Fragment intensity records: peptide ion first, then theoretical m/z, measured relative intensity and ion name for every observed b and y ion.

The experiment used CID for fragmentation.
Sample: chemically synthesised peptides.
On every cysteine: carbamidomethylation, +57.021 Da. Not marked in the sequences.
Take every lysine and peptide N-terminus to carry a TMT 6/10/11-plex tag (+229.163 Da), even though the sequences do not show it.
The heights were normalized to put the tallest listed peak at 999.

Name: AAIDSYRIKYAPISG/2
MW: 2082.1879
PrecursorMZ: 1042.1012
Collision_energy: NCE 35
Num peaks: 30
301.207 30 b1
372.244 90 b2
373.208 30 y4
444.245 10 y5
485.328 70 b3
600.355 430 b4
687.387 30 b5
738.951 290 b9++
742.427 779 y11++
799.941 50 y12++
820.482 529 b10++
850.451 30 b6
856.001 999 b11++
892.001 50 y14++
904.527 310 b12++
961.069 609 b13++
964.567 210 y7
1004.585 240 b14++
1006.552 100 b7
1077.651 50 y8
1119.636 40 b8
1233.752 50 y9
1396.815 40 y10
1476.894 30 b9
1483.847 390 y11
1598.874 70 y12
1639.957 40 b10
1710.994 110 b11
1711.958 120 y13
1782.995 40 y14

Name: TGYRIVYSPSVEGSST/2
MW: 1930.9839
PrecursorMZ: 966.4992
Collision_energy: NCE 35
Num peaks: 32
331.218 25 b1
388.239 12 b2
480.194 25 y5
551.303 49 b3
579.262 25 y6
585.329 86 b8++
666.294 49 y7
677.372 271 b10++
691.352 62 y13++
707.404 86 b4
726.906 259 b11++
763.347 382 y8
772.883 74 y14++
791.427 839 b12++
801.394 123 y15++
819.938 407 b13++
820.488 530 b5
850.379 222 y9
863.454 493 b14++
906.970 999 b15++
919.556 173 b6
1013.442 37 y10
1082.620 321 b7
1112.511 25 y11
1169.652 370 b8
1353.736 62 b10
1381.696 25 y13
1452.805 111 b11
1544.759 25 y14
1581.847 37 b12
1601.781 49 y15
1638.869 25 b13

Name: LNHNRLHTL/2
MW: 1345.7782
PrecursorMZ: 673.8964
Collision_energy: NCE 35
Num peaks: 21
242.150 24 y4++
343.254 166 b1
354.703 12 b4++
370.208 48 y3
432.754 178 b5++
445.751 12 y7++
457.297 202 b2
483.293 59 y4
489.296 131 b6++
502.773 59 y8++
557.825 999 b7++
594.356 214 b3
608.349 523 b8++
639.394 119 y5
708.399 71 b4
753.437 143 y6
864.500 119 b5
890.495 178 y7
977.584 131 b6
1004.538 297 y8
1114.643 12 b7

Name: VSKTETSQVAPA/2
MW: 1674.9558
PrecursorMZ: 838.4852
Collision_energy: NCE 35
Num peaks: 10
596.353 20 b7++
660.382 240 b8++
709.916 549 b9++
745.435 999 b10++
793.961 40 b11++
802.394 10 y8
1003.619 10 b5
1319.757 10 b8
1418.826 20 b9
1489.863 40 b10

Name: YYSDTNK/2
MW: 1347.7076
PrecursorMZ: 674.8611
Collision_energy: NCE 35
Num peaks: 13
353.700 70 y4++
376.276 90 y1
393.234 230 b1
490.319 90 y2
556.297 190 b2
591.366 999 y3
643.329 370 b3
706.393 110 y4
758.356 939 b4
793.425 180 y5
859.404 50 b5
956.489 280 y6
973.446 50 b6

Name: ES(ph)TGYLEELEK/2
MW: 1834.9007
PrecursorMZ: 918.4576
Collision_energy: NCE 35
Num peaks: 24
359.213 280 b1
376.276 639 y1
495.289 20 y6++
505.318 270 y2
526.211 140 b2
605.332 20 y8++
618.402 579 y3
627.259 70 b3
655.856 70 y9++
684.280 110 b4
739.355 60 y10++
747.445 609 y4
847.344 659 b5
876.488 999 y5
960.428 270 b6
989.572 529 y6
1089.470 350 b7
1152.635 230 y7
1209.656 500 y8
1218.513 270 b8
1310.704 869 y9
1331.597 110 b9
1460.640 330 b10
1477.703 100 y10

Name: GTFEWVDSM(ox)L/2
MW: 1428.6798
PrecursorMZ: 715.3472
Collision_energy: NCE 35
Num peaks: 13
279.137 118 y2
366.169 103 y3
481.196 323 y4
535.308 59 b3
580.265 191 y5
664.350 264 b4
766.344 176 y6
850.430 411 b5
895.387 44 y7
949.498 999 b6
1064.525 382 b7
1151.557 220 b8
1298.592 15 b9

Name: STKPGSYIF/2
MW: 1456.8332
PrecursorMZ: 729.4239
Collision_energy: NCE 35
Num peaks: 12
317.202 30 b1
418.250 20 b2
465.295 40 b5++
508.811 190 b6++
590.342 979 b7++
646.884 999 b8++
683.340 110 y6
775.508 170 b3
1016.614 10 b6
1040.598 20 y7
1141.646 30 y8
1179.677 20 b7

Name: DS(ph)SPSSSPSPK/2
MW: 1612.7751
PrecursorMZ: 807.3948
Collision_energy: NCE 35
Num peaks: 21
345.197 441 b1
376.276 232 y1
473.328 952 y2
508.285 23 y8++
512.195 279 b2
551.801 23 y9++
560.361 116 y3
599.228 116 b3
635.300 93 y10++
657.413 883 y4
696.280 116 b4
744.445 929 y5
783.312 163 b5
831.477 139 y6
918.509 163 y7
957.376 70 b7
1015.562 999 y8
1054.429 46 b8
1102.594 860 y9
1141.461 116 b9
1269.593 186 y10

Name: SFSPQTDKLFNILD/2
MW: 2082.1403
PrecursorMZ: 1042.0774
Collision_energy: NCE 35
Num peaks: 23
317.202 20 b1
464.271 50 b2
551.303 130 b3
603.850 20 y8++
675.377 100 b8++
731.919 160 b9++
776.414 50 b5
805.453 230 b10++
862.475 999 b11++
877.462 40 b6
919.017 889 b12++
975.559 679 b13++
992.489 490 b7
1091.666 320 y7
1206.693 40 y8
1307.741 50 y9
1349.747 30 b8
1462.831 30 b9
1532.852 140 y11
1609.899 20 b10
1619.884 50 y12
1723.942 40 b11
1766.953 30 y13

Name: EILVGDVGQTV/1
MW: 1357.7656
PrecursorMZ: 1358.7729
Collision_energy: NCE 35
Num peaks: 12
472.297 130 b2
585.381 300 b3
684.449 420 b4
741.471 90 b5
774.399 20 y8
856.498 999 b6
887.483 30 y9
955.566 460 b7
1000.567 20 y10
1012.588 170 b8
1140.646 430 b9
1241.694 320 b10

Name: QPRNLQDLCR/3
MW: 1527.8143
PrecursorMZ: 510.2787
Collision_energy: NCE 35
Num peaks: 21
175.119 80 y1
306.195 90 b3++
335.150 30 y2
358.229 200 b1
363.216 70 b4++
402.705 10 y6++
419.758 40 b5++
448.234 589 y3
455.282 20 b2
459.727 10 y7++
483.788 140 b6++
541.301 999 b7++
563.261 150 y4
586.304 160 y9++
597.843 250 b8++
611.383 20 b3
677.859 270 b9++
691.319 100 y5
725.426 20 b4
804.403 50 y6
918.446 40 y7

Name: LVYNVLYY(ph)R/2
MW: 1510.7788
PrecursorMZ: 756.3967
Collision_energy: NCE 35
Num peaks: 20
343.254 519 b1
347.652 20 y4++
397.186 20 y5++
418.149 110 y2
442.323 400 b2
454.207 30 y6++
535.739 70 y7++
581.212 230 y3
585.273 190 y8++
605.386 300 b3
694.296 669 y4
719.429 999 b4
793.364 230 y5
818.497 480 b5
907.407 320 y6
931.581 480 b6
1070.471 669 y7
1094.645 290 b7
1169.539 669 y8
1337.674 230 b8

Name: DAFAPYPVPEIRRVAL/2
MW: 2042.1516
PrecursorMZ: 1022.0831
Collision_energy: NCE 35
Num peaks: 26
345.197 50 b1
416.234 30 b2
458.309 20 y4
526.832 10 y9++
563.303 60 b3
634.340 80 b4
705.417 40 y12++
727.494 50 y6
731.393 10 b5
740.935 30 y13++
793.432 140 b12++
814.470 20 y14++
849.988 999 y15++
871.483 30 b13++
894.456 40 b6
921.017 30 b14++
953.589 30 y8
956.536 120 b15++
991.509 70 b7
1090.577 40 b8
1149.710 30 y10
1316.672 30 b10
1409.826 40 y12
1480.863 10 y13
1585.858 10 b12
1698.969 10 y15